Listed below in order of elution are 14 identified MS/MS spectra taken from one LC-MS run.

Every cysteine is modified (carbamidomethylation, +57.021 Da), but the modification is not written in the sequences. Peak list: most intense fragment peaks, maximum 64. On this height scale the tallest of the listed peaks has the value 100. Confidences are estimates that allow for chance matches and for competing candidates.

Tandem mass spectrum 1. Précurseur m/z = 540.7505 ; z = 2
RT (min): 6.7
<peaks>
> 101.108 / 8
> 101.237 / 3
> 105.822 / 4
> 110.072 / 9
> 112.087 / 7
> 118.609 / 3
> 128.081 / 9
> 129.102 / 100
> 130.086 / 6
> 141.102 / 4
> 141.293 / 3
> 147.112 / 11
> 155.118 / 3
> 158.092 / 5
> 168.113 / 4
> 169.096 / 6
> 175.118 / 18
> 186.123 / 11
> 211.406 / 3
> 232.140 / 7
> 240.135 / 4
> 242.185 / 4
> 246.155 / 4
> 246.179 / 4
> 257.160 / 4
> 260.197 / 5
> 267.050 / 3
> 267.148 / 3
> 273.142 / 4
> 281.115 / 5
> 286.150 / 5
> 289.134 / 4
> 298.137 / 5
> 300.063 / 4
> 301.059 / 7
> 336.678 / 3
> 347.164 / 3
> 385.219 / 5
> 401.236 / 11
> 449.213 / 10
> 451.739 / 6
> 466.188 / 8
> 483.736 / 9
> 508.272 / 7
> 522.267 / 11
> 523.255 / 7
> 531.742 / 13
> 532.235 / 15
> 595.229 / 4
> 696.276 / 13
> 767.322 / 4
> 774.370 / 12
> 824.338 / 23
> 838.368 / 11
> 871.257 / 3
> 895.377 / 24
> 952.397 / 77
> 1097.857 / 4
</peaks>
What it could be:
  KGAGATECMR	high
Intensity explained: 45%
Stretches of unproven order: C8-M9
Peak labels: 101.11 a1, 112.09 imm(R-NH3), 158.09 y1-NH3, 168.11 b2-H2O, 169.10 b2-NH3, 175.12 y1, 186.12 b2, 240.14 b3-NH3, 257.16 b3, 289.13 y2-NH3, 385.22 b5, 466.19 y3, 531.74 p-H2O^2, 532.24 p-NH3^2, 595.23 y4, 696.28 y5, 767.32 y6, 824.34 y7, 895.38 y8, 952.40 y9

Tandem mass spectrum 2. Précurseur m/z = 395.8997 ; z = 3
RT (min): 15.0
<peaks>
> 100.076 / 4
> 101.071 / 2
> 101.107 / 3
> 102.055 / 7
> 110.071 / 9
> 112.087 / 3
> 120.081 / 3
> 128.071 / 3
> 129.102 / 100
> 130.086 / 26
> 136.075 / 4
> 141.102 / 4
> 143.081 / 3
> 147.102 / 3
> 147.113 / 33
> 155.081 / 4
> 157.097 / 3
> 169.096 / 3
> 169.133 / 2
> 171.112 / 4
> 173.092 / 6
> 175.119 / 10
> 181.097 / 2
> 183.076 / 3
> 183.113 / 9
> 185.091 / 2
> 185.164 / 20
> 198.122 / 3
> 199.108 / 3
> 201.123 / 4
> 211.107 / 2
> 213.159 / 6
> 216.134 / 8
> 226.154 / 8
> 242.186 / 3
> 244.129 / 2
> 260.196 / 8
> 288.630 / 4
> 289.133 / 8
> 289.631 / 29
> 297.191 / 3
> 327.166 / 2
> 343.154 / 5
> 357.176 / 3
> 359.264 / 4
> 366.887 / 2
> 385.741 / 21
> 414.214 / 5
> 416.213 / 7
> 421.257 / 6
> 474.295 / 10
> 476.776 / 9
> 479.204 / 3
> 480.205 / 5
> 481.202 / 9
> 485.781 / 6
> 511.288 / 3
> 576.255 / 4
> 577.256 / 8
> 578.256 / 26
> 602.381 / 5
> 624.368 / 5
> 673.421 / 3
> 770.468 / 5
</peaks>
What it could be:
  SKEAPAKDVLK	high
Intensity explained: 57%
Stretches of unproven order: none
Peak labels: 101.11 imm(K), 102.06 imm(E), 129.10 y1-H2O, 130.09 y1-NH3, 147.11 y1, 173.09 b3^2, 198.12 b2-H2O, 199.11 b2-NH3, 216.13 b2, 242.19 y2-H2O, 260.20 y2, 297.19 internal PAK, 327.17 b3-H2O, 359.26 y3, 366.89 y10^3, 385.74 y7^2, 414.21 b8^2, 416.21 b4, 421.26 y8^2, 474.30 y4, 476.78 y9-H2O^2, 485.78 y9^2, 511.29 b10-H2O^2, 602.38 y5, 624.37 internal PAKDVL, 673.42 y6, 770.47 y7

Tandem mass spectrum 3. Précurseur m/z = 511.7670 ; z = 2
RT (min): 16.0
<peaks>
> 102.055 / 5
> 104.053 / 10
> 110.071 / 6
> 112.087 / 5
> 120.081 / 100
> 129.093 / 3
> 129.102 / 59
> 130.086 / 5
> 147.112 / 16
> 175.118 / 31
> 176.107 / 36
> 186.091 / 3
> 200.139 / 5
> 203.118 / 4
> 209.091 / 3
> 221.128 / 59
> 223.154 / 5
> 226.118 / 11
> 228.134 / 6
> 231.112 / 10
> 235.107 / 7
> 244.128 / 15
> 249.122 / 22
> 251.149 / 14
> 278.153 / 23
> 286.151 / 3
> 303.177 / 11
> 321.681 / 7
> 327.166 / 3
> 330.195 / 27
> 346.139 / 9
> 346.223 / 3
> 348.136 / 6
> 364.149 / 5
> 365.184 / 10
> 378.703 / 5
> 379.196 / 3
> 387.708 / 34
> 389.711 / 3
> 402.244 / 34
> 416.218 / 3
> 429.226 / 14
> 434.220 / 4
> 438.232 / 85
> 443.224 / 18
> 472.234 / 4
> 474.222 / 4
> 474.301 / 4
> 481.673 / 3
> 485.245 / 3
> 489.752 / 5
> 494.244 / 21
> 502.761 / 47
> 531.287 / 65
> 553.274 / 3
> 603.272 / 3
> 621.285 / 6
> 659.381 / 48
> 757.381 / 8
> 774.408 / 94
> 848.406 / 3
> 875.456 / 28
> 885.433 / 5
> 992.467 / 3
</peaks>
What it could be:
  FTDKEVQR	high
Intensity explained: 72%
Stretches of unproven order: none
Peak labels: 102.06 imm(E), 112.09 imm(R-NH3), 120.08 imm(F), 175.12 y1, 200.14 internal VQ-CO, 221.13 a2, 228.13 internal VQ, 231.11 b2-H2O, 244.13 internal DK, 249.12 b2, 286.15 y2-NH3, 303.18 y2, 321.68 y5-NH3^2, 330.20 y5^2, 346.14 b3-H2O, 364.15 b3, 378.70 y6-H2O^2, 379.20 y6-NH3^2, 387.71 y6^2, 402.24 y3, 429.23 y7-H2O^2, 438.23 y7^2, 502.76 p-H2O^2, 531.29 y4, 603.27 b5-H2O, 621.29 b5, 659.38 y5, 757.38 y6-NH3, 774.41 y6, 848.41 b7, 875.46 y7

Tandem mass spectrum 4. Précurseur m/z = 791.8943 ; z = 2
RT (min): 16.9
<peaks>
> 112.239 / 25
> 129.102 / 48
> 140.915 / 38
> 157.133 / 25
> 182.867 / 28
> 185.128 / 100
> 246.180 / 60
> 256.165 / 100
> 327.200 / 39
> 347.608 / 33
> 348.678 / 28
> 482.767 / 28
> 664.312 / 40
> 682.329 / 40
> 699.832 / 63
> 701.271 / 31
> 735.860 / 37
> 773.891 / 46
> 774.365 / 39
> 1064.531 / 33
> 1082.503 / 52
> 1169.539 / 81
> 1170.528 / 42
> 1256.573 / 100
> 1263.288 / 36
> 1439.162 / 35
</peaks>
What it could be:
  LAAASSSSSVSHHDVK	fairly high
Intensity explained: 58%
Stretches of unproven order: L1-A2, S7-D14, V15-K16
Peak labels: 129.10 y1-H2O, 157.13 a2, 185.13 b2, 246.18 y2, 256.17 b3, 327.20 b4, 664.31 y13^2, 699.83 y14^2, 1082.50 y10, 1169.54 y11, 1256.57 y12

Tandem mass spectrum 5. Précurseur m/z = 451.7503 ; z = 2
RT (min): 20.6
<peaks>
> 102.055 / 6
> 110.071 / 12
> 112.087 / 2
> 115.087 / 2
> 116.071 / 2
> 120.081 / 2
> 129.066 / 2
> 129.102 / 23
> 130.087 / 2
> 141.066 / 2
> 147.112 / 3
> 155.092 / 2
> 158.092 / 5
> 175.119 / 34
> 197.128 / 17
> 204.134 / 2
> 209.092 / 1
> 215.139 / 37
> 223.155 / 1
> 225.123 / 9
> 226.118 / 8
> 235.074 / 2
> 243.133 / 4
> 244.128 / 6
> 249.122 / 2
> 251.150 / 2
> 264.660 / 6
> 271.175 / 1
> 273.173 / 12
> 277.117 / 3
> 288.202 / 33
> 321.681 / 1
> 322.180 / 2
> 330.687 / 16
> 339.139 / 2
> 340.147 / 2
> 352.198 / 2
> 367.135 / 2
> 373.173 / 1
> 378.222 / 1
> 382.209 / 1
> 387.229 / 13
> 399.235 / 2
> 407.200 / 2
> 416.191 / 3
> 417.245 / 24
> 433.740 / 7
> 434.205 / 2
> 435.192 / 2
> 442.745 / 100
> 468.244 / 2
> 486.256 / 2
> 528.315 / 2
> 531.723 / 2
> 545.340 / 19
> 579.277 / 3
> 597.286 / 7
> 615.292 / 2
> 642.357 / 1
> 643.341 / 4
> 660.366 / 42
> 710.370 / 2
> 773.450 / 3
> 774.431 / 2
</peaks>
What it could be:
  ELDKELR	high
Intensity explained: 77%
Stretches of unproven order: none
Peak labels: 102.06 a1, 112.09 imm(R-NH3), 158.09 y1-NH3, 175.12 y1, 215.14 a2, 225.12 b2-H2O, 243.13 b2, 244.13 internal DK, 264.66 y4-NH3^2, 271.18 y2-NH3, 273.17 y4^2, 288.20 y2, 321.68 y5-H2O^2, 330.69 y5^2, 340.15 b3-H2O, 373.17 internal DKE, 378.22 y6-H2O^2, 387.23 y6^2, 399.24 y3-H2O, 417.25 y3, 442.75 p-H2O^2, 468.24 b4-H2O, 486.26 b4, 528.32 y4-NH3, 545.34 y4, 597.29 b5-H2O, 615.29 b5, 642.36 y5-H2O, 643.34 y5-NH3, 660.37 y5, 710.37 b6-H2O, 773.45 y6

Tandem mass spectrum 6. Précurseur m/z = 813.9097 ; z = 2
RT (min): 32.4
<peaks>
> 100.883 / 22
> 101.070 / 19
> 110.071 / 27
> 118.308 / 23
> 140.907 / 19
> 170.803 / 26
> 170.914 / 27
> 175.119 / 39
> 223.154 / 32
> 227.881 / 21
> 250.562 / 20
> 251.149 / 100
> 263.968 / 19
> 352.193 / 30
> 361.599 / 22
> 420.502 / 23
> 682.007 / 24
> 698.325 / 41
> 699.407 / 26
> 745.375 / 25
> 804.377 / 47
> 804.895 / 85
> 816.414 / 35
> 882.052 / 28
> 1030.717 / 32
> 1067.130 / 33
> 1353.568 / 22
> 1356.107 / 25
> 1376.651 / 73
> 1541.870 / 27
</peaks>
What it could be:
  HLTSEKDAQDVVER	fairly high
Intensity explained: 47%
Stretches of unproven order: H1-L2, S4-D7, Q9-E13
Peak labels: 101.07 imm(Q), 110.07 imm(H), 175.12 y1, 223.15 a2, 251.15 b2, 352.19 b3, 745.38 y6, 804.90 p-H2O^2, 816.41 y7, 1376.65 y12

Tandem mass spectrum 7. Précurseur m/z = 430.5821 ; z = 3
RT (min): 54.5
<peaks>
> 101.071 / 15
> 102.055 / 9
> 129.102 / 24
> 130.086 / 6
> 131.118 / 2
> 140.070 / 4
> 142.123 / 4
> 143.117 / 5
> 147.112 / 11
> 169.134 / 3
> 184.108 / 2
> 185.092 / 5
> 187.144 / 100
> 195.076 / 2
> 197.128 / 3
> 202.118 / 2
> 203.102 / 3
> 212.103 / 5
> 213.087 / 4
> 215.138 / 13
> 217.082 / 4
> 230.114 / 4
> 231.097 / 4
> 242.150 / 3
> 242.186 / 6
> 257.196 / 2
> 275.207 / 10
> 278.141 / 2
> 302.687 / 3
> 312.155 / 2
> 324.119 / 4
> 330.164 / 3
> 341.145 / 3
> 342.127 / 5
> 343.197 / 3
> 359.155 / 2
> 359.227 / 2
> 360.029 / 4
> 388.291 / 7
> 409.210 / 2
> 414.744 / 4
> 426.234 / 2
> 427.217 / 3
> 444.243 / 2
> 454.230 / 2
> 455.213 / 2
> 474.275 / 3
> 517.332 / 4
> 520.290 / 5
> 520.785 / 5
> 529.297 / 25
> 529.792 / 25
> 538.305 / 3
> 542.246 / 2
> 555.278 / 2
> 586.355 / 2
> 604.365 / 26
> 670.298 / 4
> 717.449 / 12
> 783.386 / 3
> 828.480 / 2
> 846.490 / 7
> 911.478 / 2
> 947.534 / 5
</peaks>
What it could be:
  TIQTEISELKK	high
Intensity explained: 85%
Stretches of unproven order: T1-I2
Peak labels: 101.07 imm(Q), 102.06 imm(E), 129.10 y1-H2O, 130.09 y1-NH3, 147.11 y1, 187.14 a2, 197.13 b2-H2O, 202.12 internal QT-CO, 203.10 internal TE-CO, 212.10 internal QT-H2O, 213.09 internal TE-H2O, 215.14 b2, 217.08 internal SE, 230.11 internal QT, 231.10 internal TE, 242.15 internal IQ, 242.19 internal LK, 257.20 y2-H2O, 275.21 y2, 302.69 y5^2, 312.16 internal EIS-H2O, 330.16 internal EIS, 341.15 internal QTE-H2O, 343.20 b3, 359.16 internal QTE, 359.23 y6^2, 388.29 y3, 414.74 y7-H2O^2, 426.23 b4-H2O, 427.22 b4-NH3, 444.24 b4, 474.28 y8^2, 517.33 y4, 529.30 y9-H2O^2, 529.79 y9-NH3^2, 538.31 y9^2, 555.28 b5-H2O, 586.36 y5-H2O, 604.37 y5, 717.45 y6, 828.48 y7-H2O, 846.49 y7, 947.53 y8

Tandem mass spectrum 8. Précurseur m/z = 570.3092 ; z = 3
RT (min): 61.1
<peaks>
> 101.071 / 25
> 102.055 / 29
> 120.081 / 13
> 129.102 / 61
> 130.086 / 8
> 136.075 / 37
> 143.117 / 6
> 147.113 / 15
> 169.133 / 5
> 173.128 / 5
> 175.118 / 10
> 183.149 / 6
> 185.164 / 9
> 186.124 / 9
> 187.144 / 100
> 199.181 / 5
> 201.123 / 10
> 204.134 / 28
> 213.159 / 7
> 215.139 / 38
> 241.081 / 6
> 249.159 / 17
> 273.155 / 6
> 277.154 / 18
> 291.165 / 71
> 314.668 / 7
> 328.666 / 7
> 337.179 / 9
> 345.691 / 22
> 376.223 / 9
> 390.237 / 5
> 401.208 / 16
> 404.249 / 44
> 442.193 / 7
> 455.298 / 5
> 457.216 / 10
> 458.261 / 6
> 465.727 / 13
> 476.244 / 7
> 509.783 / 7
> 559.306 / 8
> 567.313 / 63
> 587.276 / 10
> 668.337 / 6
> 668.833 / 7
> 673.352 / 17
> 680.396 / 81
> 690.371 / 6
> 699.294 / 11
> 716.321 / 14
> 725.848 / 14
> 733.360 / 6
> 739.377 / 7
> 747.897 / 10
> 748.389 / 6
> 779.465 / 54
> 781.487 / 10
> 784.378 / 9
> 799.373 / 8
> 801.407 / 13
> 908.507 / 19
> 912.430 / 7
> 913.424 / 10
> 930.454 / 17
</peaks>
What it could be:
  TLKDTNQEVLYLSGK	high
Intensity explained: 82%
Stretches of unproven order: T1-L2, K3-D4
Peak labels: 101.07 imm(Q), 102.06 imm(E), 129.10 y1-H2O, 130.09 y1-NH3, 136.08 imm(Y), 147.11 y1, 173.13 internal LS-CO, 185.16 internal VL-CO, 186.12 y2-H2O, 187.14 a2, 201.12 internal LS, 204.13 y2, 213.16 internal VL, 215.14 b2, 249.16 internal LY-CO, 273.16 y3-H2O, 277.15 internal LY, 291.17 y3, 328.67 b6-NH3^2, 337.18 b6^2, 376.22 internal VLY, 390.24 y7^2, 401.21 b7^2, 404.25 y4, 457.22 b8-NH3^2, 458.26 b4, 465.73 b8^2, 509.78 y9-H2O^2, 559.31 b5, 567.31 y5, 673.35 b6, 680.40 y6, 739.38 y13-NH3^2, 747.90 y13^2, 779.47 y7, 784.38 b7-NH3, 801.41 b7, 908.51 y8, 913.42 b8-NH3, 930.45 b8

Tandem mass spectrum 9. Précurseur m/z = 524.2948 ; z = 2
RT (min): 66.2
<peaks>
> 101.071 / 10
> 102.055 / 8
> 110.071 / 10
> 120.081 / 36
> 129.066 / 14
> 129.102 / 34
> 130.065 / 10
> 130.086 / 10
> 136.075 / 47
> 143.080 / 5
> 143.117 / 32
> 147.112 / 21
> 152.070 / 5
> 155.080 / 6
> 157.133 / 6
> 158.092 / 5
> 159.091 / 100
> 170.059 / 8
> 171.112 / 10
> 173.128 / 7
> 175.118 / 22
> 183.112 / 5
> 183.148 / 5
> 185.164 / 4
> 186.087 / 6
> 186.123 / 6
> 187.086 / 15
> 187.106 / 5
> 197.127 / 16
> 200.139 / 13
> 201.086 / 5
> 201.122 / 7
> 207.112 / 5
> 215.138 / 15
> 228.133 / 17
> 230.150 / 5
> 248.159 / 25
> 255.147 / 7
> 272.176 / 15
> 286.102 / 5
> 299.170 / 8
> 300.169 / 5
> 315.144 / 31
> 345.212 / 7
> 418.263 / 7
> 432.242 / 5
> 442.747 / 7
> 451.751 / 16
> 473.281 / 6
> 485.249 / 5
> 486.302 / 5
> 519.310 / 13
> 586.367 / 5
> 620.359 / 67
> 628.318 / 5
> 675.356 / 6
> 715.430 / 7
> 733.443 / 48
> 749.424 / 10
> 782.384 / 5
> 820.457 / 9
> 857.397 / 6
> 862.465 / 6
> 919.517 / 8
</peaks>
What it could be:
  GAWLTTGITK	high
Intensity explained: 58%
Stretches of unproven order: G1-A2, G7-I8
Peak labels: 101.07 a2, 129.07 b2, 129.10 y1-H2O, 130.09 y1-NH3, 143.12 internal GI-CO, 147.11 y1, 159.09 imm(W), 171.11 internal GI, 197.13 internal LT-H2O, 215.14 internal LT, 230.15 y2-H2O, 248.16 y2, 272.18 internal WL-CO, 300.17 internal WL, 315.14 b3, 418.26 y4, 451.75 y8-NH3^2, 519.31 y5, 620.36 y6, 715.43 y7-H2O, 733.44 y7, 919.52 y8

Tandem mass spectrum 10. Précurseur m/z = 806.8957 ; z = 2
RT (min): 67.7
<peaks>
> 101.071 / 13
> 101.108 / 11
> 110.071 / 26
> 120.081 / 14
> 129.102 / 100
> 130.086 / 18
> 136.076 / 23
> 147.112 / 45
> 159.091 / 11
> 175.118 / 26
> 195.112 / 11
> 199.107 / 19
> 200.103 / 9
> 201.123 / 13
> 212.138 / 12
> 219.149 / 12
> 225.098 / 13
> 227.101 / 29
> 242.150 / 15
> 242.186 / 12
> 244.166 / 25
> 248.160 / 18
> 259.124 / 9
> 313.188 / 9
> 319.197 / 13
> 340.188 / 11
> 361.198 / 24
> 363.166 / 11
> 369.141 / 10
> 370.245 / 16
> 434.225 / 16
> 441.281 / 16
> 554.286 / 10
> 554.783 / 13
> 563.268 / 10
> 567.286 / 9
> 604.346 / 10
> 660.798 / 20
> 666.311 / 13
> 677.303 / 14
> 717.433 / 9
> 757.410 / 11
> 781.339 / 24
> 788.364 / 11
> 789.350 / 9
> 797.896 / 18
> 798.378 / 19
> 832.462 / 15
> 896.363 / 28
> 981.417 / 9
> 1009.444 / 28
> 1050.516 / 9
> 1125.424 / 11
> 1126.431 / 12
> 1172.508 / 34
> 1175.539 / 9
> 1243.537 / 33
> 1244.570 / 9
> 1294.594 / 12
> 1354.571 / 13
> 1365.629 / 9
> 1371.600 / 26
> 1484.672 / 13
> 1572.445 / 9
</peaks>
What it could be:
  KLQAYIDSMEDATK	high
Intensity explained: 61%
Stretches of unproven order: S8-M9
Peak labels: 101.07 imm(Q), 101.11 a1, 129.10 y1-H2O, 130.09 y1-NH3, 136.08 imm(Y), 147.11 y1, 200.10 internal QA, 242.15 internal LQ, 242.19 b2, 248.16 y2, 313.19 internal LQA, 319.20 y3, 363.17 internal QAY, 370.25 b3, 434.23 y4, 441.28 b4, 563.27 y5, 604.35 b5, 677.30 y12-H2O^2, 717.43 b6, 781.34 y7, 797.90 p-H2O^2, 798.38 p-NH3^2, 832.46 b7, 896.36 y8, 1009.44 y9, 1050.52 b9, 1172.51 y10, 1243.54 y11, 1294.59 b11, 1354.57 y12-NH3, 1365.63 b12, 1371.60 y12, 1484.67 y13

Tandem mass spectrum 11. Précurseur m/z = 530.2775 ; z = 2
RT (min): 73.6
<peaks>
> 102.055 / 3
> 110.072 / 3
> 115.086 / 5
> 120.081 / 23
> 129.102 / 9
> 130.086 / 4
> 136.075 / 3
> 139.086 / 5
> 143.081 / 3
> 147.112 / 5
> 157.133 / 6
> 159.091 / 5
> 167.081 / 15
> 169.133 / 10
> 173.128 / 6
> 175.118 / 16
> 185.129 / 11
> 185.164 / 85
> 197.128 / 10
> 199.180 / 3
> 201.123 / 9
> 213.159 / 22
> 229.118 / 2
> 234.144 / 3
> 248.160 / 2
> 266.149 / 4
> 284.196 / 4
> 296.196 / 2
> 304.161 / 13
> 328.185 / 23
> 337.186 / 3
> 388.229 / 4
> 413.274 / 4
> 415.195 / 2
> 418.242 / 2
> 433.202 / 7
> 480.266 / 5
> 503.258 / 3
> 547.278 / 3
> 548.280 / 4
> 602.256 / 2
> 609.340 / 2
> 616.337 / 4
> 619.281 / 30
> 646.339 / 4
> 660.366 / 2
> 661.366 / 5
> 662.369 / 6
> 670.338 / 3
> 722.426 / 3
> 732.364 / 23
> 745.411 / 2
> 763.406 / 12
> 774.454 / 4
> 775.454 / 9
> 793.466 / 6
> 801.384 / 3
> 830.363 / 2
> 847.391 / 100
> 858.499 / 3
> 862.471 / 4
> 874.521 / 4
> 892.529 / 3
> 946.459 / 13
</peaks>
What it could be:
  LVDIWEER	high
Intensity explained: 60%
Stretches of unproven order: none
Peak labels: 102.06 imm(E), 159.09 imm(W), 175.12 y1, 185.16 a2, 201.12 internal DI-CO, 213.16 b2, 229.12 internal DI, 304.16 y2, 328.19 b3, 415.20 y3-H2O, 433.20 y3, 602.26 y4-NH3, 609.34 b5-H2O, 619.28 y4, 732.36 y5, 830.36 y6-NH3, 847.39 y6, 946.46 y7

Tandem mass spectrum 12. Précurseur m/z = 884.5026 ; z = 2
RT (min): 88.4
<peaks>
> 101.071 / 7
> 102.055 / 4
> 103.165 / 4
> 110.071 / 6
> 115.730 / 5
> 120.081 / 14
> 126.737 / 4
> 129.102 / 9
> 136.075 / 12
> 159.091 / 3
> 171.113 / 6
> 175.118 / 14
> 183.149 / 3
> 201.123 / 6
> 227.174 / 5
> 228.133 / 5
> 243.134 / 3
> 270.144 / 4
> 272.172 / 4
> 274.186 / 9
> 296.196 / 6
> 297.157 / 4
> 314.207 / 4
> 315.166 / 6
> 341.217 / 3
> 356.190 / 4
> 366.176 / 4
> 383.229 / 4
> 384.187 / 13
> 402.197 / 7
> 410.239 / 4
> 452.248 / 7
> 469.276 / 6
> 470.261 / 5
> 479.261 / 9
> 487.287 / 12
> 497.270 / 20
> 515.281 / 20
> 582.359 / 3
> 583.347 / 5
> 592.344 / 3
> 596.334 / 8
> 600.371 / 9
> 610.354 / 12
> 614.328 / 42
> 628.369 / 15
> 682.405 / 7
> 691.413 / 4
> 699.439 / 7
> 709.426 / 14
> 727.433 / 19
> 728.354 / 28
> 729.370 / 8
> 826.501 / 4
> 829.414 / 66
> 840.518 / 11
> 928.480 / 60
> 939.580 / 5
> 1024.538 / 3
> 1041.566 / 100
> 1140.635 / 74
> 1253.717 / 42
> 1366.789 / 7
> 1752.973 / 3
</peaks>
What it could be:
  LGGSSLLVLVTNPGGEVR	high
Intensity explained: 76%
Stretches of unproven order: L1-G2, T11-N12, P13-E16
Peak labels: 102.06 imm(E), 171.11 b2, 175.12 y1, 201.12 internal SL, 227.17 internal LL, 228.13 b3, 274.19 y2, 296.20 internal SLL-H2O, 297.16 b4-H2O, 314.21 internal SLL, 315.17 b4, 384.19 b5-H2O, 402.20 b5, 487.29 a6, 497.27 b6-H2O, 515.28 b6, 600.37 a7, 610.35 b7-H2O, 614.33 y6, 628.37 b7, 699.44 a8, 709.43 b8-H2O, 727.43 b8, 829.41 y8, 840.52 b9, 928.48 y9, 939.58 b10, 1024.54 y10-NH3, 1041.57 y10, 1140.64 y11, 1253.72 y12, 1366.79 y13

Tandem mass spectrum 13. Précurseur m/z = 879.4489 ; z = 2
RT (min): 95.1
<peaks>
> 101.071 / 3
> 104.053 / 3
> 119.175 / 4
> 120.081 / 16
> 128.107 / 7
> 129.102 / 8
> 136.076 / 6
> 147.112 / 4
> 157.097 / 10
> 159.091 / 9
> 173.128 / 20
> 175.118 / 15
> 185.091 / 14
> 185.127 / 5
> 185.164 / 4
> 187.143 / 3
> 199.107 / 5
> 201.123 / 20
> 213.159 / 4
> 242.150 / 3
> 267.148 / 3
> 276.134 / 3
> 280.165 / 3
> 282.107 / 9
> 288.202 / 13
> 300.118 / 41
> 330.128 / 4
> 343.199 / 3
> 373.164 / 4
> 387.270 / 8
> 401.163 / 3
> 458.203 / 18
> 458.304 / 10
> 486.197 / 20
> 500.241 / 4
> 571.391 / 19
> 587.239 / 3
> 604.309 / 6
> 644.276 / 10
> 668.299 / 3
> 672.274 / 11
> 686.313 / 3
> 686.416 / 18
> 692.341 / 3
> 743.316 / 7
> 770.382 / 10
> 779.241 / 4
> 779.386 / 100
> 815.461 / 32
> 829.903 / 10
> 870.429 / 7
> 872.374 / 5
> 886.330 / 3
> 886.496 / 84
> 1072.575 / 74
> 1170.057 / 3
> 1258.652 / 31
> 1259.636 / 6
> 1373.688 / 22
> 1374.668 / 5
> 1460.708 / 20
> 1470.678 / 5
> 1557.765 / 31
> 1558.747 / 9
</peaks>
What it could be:
  VTPSDWWAEDLAVLR	high
Intensity explained: 82%
Stretches of unproven order: none
Peak labels: 157.10 internal PS-CO, 159.09 imm(W), 173.13 a2, 175.12 y1, 185.09 internal PS, 185.13 internal LA, 185.16 internal VL-CO, 199.11 internal TP, 201.12 b2, 213.16 internal VL, 280.17 b3-H2O, 282.11 internal PSD-H2O, 288.20 y2, 300.12 internal PSD, 373.16 internal WW, 387.27 y3, 401.16 internal TPSD, 458.30 y4, 486.20 internal PSDW, 571.39 y5, 668.30 b6-H2O, 672.27 internal PSDWW, 686.31 b6, 686.42 y6, 743.32 internal PSDWWA, 770.38 y13-H2O^2, 779.39 y13^2, 815.46 y7, 829.90 y14^2, 886.50 y8, 1072.58 y9, 1258.65 y10, 1373.69 y11, 1460.71 y12, 1470.68 b13, 1557.77 y13

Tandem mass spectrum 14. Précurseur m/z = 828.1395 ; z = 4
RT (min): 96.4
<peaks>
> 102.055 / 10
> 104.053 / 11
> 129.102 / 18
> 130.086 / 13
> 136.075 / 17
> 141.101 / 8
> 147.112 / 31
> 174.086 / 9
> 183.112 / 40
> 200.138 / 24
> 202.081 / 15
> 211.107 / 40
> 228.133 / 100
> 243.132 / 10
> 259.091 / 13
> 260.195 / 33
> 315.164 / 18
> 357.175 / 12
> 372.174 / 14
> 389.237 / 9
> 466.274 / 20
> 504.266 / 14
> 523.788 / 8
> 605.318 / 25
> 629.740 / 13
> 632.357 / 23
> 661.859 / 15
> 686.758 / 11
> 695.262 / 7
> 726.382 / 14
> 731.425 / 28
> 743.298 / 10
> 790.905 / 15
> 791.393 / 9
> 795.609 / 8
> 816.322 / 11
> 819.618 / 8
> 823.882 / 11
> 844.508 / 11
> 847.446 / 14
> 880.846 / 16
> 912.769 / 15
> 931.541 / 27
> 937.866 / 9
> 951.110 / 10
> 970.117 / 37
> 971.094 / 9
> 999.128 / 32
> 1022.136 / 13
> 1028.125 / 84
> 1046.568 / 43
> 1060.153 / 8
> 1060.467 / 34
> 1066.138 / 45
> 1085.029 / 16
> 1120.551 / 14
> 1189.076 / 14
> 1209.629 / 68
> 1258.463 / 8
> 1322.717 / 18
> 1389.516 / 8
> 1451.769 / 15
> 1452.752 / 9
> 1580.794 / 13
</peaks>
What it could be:
  INSSGDTEEHASQEMLEEIYDSIVKDEIK	high
Intensity explained: 81%
Stretches of unproven order: T7-E9, S12-E14
Peak labels: 102.06 imm(E), 104.05 imm(M), 129.10 y1-H2O, 130.09 y1-NH3, 136.08 imm(Y), 147.11 y1, 174.09 internal NS-CO, 200.14 a2, 202.08 internal NS, 211.11 b2-NH3, 228.13 b2, 243.13 internal LE, 259.09 internal EE, 260.20 y2, 315.16 b3, 372.17 internal LEE, 389.24 y3, 466.27 y8^2, 504.27 y4, 523.79 y9^2, 605.32 y10^2, 632.36 y5, 661.86 y11^2, 726.38 y12^2, 731.43 y6, 743.30 b14^2, 790.91 y13^2, 823.88 p-NH3^4, 844.51 y7, 847.45 y14^2, 912.77 y23^3, 931.54 y8, 951.11 y24^3, 970.12 y25^3, 999.13 y26^3, 1028.13 y27^3, 1046.57 y9, 1066.14 y28^3, 1085.03 y18^2, 1120.55 y19^2, 1189.08 y20^2, 1209.63 y10, 1322.72 y11, 1451.77 y12, 1580.79 y13

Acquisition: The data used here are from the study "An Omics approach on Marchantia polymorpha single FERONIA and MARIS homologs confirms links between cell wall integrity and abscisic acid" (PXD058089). The specimen is from Marchantia polymorpha. Enzyme used for proteolysis: trypsin. Instrument and fragmentation method: Q Exactive Plus, HCD.